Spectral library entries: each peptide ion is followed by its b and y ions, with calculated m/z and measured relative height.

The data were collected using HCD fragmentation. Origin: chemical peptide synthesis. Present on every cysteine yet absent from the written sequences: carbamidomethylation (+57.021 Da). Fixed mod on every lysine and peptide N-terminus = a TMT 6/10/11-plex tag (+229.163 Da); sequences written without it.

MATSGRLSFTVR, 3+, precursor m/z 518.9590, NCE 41
mass_to_charge 175.12 | h 1.000 | id y1+
mass_to_charge 274.19 | h 0.100 | id y2+
mass_to_charge 361.21 | h 0.200 | id b1+
mass_to_charge 375.24 | h 0.120 | id y3+
mass_to_charge 417.23 | h 0.160 | id b6++
mass_to_charge 432.25 | h 0.310 | id b2+
mass_to_charge 511.79 | h 0.050 | id y9++
mass_to_charge 517.29 | h 0.130 | id b8++
mass_to_charge 522.30 | h 0.150 | id y4+
mass_to_charge 533.30 | h 0.210 | id b3+
mass_to_charge 562.31 | h 0.080 | id y10++
mass_to_charge 590.82 | h 0.180 | id b9++
mass_to_charge 597.83 | h 0.100 | id y11++
mass_to_charge 609.34 | h 0.440 | id y5+
mass_to_charge 620.33 | h 0.140 | id b4+
mass_to_charge 677.35 | h 0.190 | id b5+
mass_to_charge 690.88 | h 0.050 | id b11++
mass_to_charge 722.42 | h 0.280 | id y6+

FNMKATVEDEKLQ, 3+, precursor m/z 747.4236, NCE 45
mass_to_charge 147.08 | h 0.080 | id y1+
mass_to_charge 377.24 | h 0.650 | id b1+
mass_to_charge 490.29 | h 0.480 | id b4++
mass_to_charge 491.28 | h 1.000 | id b2+
mass_to_charge 525.81 | h 0.270 | id b5++
mass_to_charge 576.34 | h 0.400 | id b6++
mass_to_charge 617.42 | h 0.290 | id y3+
mass_to_charge 622.32 | h 0.420 | id b3+
mass_to_charge 625.87 | h 0.100 | id b7++
mass_to_charge 690.39 | h 0.120 | id b8++
mass_to_charge 746.46 | h 0.390 | id y4+
mass_to_charge 747.90 | h 0.430 | id b9++
mass_to_charge 812.43 | h 0.100 | id b10++
mass_to_charge 861.49 | h 0.120 | id y5+
mass_to_charge 932.52 | h 0.060 | id y12++
mass_to_charge 979.58 | h 0.170 | id b4+
mass_to_charge 990.53 | h 0.130 | id y6+
mass_to_charge 1050.62 | h 0.060 | id b5+
mass_to_charge 1089.60 | h 0.090 | id y7+
mass_to_charge 1151.66 | h 0.070 | id b6+
mass_to_charge 1190.65 | h 0.070 | id y8+
mass_to_charge 1261.68 | h 0.080 | id y9+

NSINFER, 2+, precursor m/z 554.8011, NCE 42
mass_to_charge 175.12 | h 1.000 | id y1+
mass_to_charge 304.16 | h 0.080 | id y2+
mass_to_charge 344.21 | h 0.230 | id b1+
mass_to_charge 431.25 | h 0.570 | id b2+
mass_to_charge 451.23 | h 0.060 | id y3+
mass_to_charge 544.33 | h 0.330 | id b3+
mass_to_charge 565.27 | h 0.090 | id y4+
mass_to_charge 658.37 | h 0.740 | id b4+
mass_to_charge 678.36 | h 0.060 | id y5+
mass_to_charge 765.39 | h 0.120 | id y6+
mass_to_charge 805.44 | h 0.150 | id b5+

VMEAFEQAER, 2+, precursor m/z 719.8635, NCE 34
mass_to_charge 175.12 | h 1.000 | id y1+
mass_to_charge 304.16 | h 0.060 | id y2+
mass_to_charge 329.24 | h 0.800 | id b1+
mass_to_charge 375.20 | h 0.080 | id y3+
mass_to_charge 460.28 | h 0.230 | id b2+
mass_to_charge 503.26 | h 0.390 | id y4+
mass_to_charge 589.32 | h 0.370 | id b3+
mass_to_charge 632.30 | h 0.050 | id y5+
mass_to_charge 660.36 | h 0.430 | id b4+
mass_to_charge 807.43 | h 0.290 | id b5+
mass_to_charge 850.41 | h 0.230 | id y7+
mass_to_charge 936.47 | h 0.280 | id b6+
mass_to_charge 979.45 | h 0.120 | id y8+
mass_to_charge 1064.53 | h 0.120 | id b7+
mass_to_charge 1110.49 | h 0.360 | id y9+
mass_to_charge 1135.57 | h 0.080 | id b8+
mass_to_charge 1264.61 | h 0.130 | id b9+

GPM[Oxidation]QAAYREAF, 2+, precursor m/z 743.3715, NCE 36
mass_to_charge 166.09 | h 0.459 | id y1+
mass_to_charge 237.12 | h 0.229 | id y2+
mass_to_charge 287.19 | h 1.000 | id b1+
mass_to_charge 384.24 | h 0.066 | id b2+
mass_to_charge 522.27 | h 0.262 | id y4+
mass_to_charge 531.28 | h 0.148 | id b3+
mass_to_charge 560.79 | h 0.098 | id b8++
mass_to_charge 625.31 | h 0.115 | id b9++
mass_to_charge 659.34 | h 0.295 | id b4+
mass_to_charge 660.83 | h 0.164 | id b10++
mass_to_charge 685.33 | h 0.312 | id y5+
mass_to_charge 730.38 | h 0.410 | id b5+
mass_to_charge 756.37 | h 0.459 | id y6+
mass_to_charge 801.41 | h 0.688 | id b6+
mass_to_charge 827.40 | h 0.771 | id y7+
mass_to_charge 955.46 | h 0.738 | id y8+
mass_to_charge 964.48 | h 0.131 | id b7+
mass_to_charge 1120.58 | h 0.213 | id b8+
mass_to_charge 1199.55 | h 0.098 | id y10+
mass_to_charge 1249.62 | h 0.328 | id b9+

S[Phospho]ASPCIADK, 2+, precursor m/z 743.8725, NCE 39
mass_to_charge 376.28 | h 1.000 | id y1+
mass_to_charge 397.17 | h 0.170 | id b1+
mass_to_charge 466.76 | h 0.050 | id y6++
mass_to_charge 468.21 | h 0.010 | id b2+
mass_to_charge 491.30 | h 0.200 | id y2+
mass_to_charge 555.24 | h 0.030 | id b3+
mass_to_charge 562.34 | h 0.280 | id y3+
mass_to_charge 675.42 | h 0.100 | id y4+
mass_to_charge 835.45 | h 0.050 | id y5+
mass_to_charge 932.51 | h 0.270 | id y6+
mass_to_charge 1019.54 | h 0.060 | id y7+
mass_to_charge 1090.58 | h 0.040 | id y8+

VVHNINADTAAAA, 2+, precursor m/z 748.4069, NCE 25
mass_to_charge 161.09 | h 0.010 | id y2+
mass_to_charge 232.13 | h 0.010 | id y3+
mass_to_charge 428.31 | h 0.010 | id b2+
mass_to_charge 453.77 | h 0.050 | id b6++
mass_to_charge 489.29 | h 0.080 | id b7++
mass_to_charge 546.80 | h 0.160 | id b8++
mass_to_charge 565.37 | h 0.020 | id b3+
mass_to_charge 597.33 | h 0.250 | id b9++
mass_to_charge 632.85 | h 0.550 | id b10++
mass_to_charge 668.36 | h 1.000 | id b11++
mass_to_charge 679.41 | h 0.020 | id b4+
mass_to_charge 703.88 | h 0.420 | id b12++
mass_to_charge 792.49 | h 0.050 | id b5+
mass_to_charge 906.54 | h 0.020 | id b6+
mass_to_charge 977.57 | h 0.020 | id b7+
mass_to_charge 1092.60 | h 0.020 | id b8+

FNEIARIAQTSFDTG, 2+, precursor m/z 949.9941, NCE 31
mass_to_charge 177.09 | h 0.020 | id y2+
mass_to_charge 377.24 | h 0.070 | id b1+
mass_to_charge 491.28 | h 0.020 | id b2+
mass_to_charge 537.32 | h 0.020 | id b7++
mass_to_charge 572.84 | h 0.030 | id b8++
mass_to_charge 620.32 | h 0.080 | id b3+
mass_to_charge 636.87 | h 0.050 | id b9++
mass_to_charge 687.39 | h 0.060 | id b10++
mass_to_charge 730.91 | h 0.090 | id b11++
mass_to_charge 733.41 | h 0.050 | id b4+
mass_to_charge 804.45 | h 0.130 | id b5+
mass_to_charge 861.95 | h 1.000 | id b13++
mass_to_charge 912.48 | h 0.120 | id b14++
mass_to_charge 960.55 | h 0.020 | id b6+
mass_to_charge 1073.63 | h 0.010 | id b7+
mass_to_charge 1095.54 | h 0.020 | id y10+
mass_to_charge 1144.67 | h 0.030 | id b8+
mass_to_charge 1166.58 | h 0.030 | id y11+
mass_to_charge 1272.73 | h 0.030 | id b9+
mass_to_charge 1279.66 | h 0.040 | id y12+
mass_to_charge 1408.71 | h 0.020 | id y13+
mass_to_charge 1460.81 | h 0.020 | id b11+

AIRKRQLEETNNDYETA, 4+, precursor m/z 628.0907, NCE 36
mass_to_charge 191.10 | h 0.210 | id y2+
mass_to_charge 485.32 | h 0.020 | id b8+++
mass_to_charge 528.33 | h 0.030 | id b9+++
mass_to_charge 600.03 | h 0.080 | id b11+++
mass_to_charge 638.04 | h 0.120 | id b12+++
mass_to_charge 676.38 | h 1.000 | id b13+++
mass_to_charge 730.74 | h 0.090 | id b14+++
mass_to_charge 773.75 | h 0.110 | id b15+++
mass_to_charge 1014.07 | h 0.090 | id b13++

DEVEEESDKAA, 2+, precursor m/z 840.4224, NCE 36
mass_to_charge 345.20 | h 0.440 | id b1+
mass_to_charge 474.24 | h 0.650 | id b2+
mass_to_charge 518.35 | h 1.000 | id y3+
mass_to_charge 573.31 | h 0.340 | id b3+
mass_to_charge 633.38 | h 0.110 | id y4+
mass_to_charge 702.35 | h 0.360 | id b4+
mass_to_charge 720.41 | h 0.270 | id y5+
mass_to_charge 760.38 | h 0.390 | id b9++
mass_to_charge 795.90 | h 0.250 | id b10++
mass_to_charge 831.39 | h 0.560 | id b5+
mass_to_charge 849.45 | h 0.180 | id y6+
mass_to_charge 960.44 | h 0.310 | id b6+
mass_to_charge 978.49 | h 0.200 | id y7+
mass_to_charge 1047.47 | h 0.100 | id b7+
mass_to_charge 1107.54 | h 0.200 | id y8+
mass_to_charge 1162.49 | h 0.630 | id b8+
mass_to_charge 1206.61 | h 0.110 | id y9+
mass_to_charge 1335.65 | h 0.110 | id y10+

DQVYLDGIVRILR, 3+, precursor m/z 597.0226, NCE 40
mass_to_charge 175.12 | h 0.410 | id y1+
mass_to_charge 279.20 | h 0.010 | id y4++
mass_to_charge 288.20 | h 0.050 | id y2+
mass_to_charge 328.73 | h 0.020 | id y5++
mass_to_charge 345.20 | h 0.190 | id b1+
mass_to_charge 385.27 | h 0.010 | id y6++
mass_to_charge 401.29 | h 0.100 | id y3+
mass_to_charge 413.78 | h 1.000 | id y7++
mass_to_charge 471.30 | h 0.020 | id y8++
mass_to_charge 473.26 | h 0.480 | id b2+
mass_to_charge 527.84 | h 0.020 | id y9++
mass_to_charge 557.39 | h 0.010 | id y4+
mass_to_charge 572.32 | h 0.540 | id b3+
mass_to_charge 609.37 | h 0.050 | id y10++
mass_to_charge 656.46 | h 0.020 | id y5+
mass_to_charge 658.91 | h 0.030 | id y11++
mass_to_charge 694.89 | h 0.080 | id b10++
mass_to_charge 722.94 | h 0.090 | id y12++
mass_to_charge 735.39 | h 0.280 | id b4+
mass_to_charge 751.43 | h 0.040 | id b11++
mass_to_charge 807.97 | h 0.030 | id b12++
mass_to_charge 826.56 | h 0.080 | id y7+
mass_to_charge 848.47 | h 0.060 | id b5+
mass_to_charge 941.59 | h 0.020 | id y8+
mass_to_charge 963.50 | h 0.230 | id b6+
mass_to_charge 1020.52 | h 0.080 | id b7+
mass_to_charge 1054.67 | h 0.020 | id y9+
mass_to_charge 1133.60 | h 0.020 | id b8+
mass_to_charge 1217.74 | h 0.020 | id y10+
mass_to_charge 1232.67 | h 0.010 | id b9+

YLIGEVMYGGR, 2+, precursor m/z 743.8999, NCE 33
mass_to_charge 175.12 | h 0.260 | id y1+
mass_to_charge 289.16 | h 0.140 | id y3+
mass_to_charge 393.23 | h 1.000 | id b1+
mass_to_charge 452.23 | h 0.110 | id y4+
mass_to_charge 506.32 | h 0.970 | id b2+
mass_to_charge 583.27 | h 0.090 | id y5+
mass_to_charge 619.40 | h 0.640 | id b3+
mass_to_charge 676.42 | h 0.130 | id b4+
mass_to_charge 682.33 | h 0.500 | id y6+
mass_to_charge 805.47 | h 0.700 | id b5+
mass_to_charge 811.38 | h 0.140 | id y7+
mass_to_charge 868.40 | h 0.870 | id y8+
mass_to_charge 904.53 | h 0.590 | id b6+
mass_to_charge 981.48 | h 0.680 | id y9+
mass_to_charge 1035.57 | h 0.560 | id b7+
mass_to_charge 1094.57 | h 0.640 | id y10+
mass_to_charge 1198.64 | h 0.140 | id b8+
mass_to_charge 1255.66 | h 0.130 | id b9+
mass_to_charge 1312.68 | h 0.130 | id b10+